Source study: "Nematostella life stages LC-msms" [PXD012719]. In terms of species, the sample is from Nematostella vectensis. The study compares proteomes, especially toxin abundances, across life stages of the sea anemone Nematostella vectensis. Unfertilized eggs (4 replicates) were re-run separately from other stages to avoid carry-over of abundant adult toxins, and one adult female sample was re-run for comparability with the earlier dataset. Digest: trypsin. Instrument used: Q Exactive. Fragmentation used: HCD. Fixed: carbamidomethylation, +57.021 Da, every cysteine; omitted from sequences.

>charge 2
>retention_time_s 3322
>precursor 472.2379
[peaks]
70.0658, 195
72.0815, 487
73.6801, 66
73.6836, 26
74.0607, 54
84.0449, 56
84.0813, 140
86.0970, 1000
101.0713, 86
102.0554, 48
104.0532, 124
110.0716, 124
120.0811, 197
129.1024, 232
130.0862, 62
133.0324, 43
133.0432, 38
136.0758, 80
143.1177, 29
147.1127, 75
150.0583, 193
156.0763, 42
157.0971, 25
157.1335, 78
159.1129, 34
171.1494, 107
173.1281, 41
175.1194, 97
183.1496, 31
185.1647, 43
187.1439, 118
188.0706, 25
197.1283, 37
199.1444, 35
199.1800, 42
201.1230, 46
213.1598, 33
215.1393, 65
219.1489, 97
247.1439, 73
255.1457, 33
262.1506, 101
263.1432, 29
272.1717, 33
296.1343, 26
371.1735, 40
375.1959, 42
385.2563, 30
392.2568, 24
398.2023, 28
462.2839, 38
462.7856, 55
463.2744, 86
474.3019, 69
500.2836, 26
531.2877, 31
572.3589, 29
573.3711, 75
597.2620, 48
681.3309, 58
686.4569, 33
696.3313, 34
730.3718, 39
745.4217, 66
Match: no peptide assigned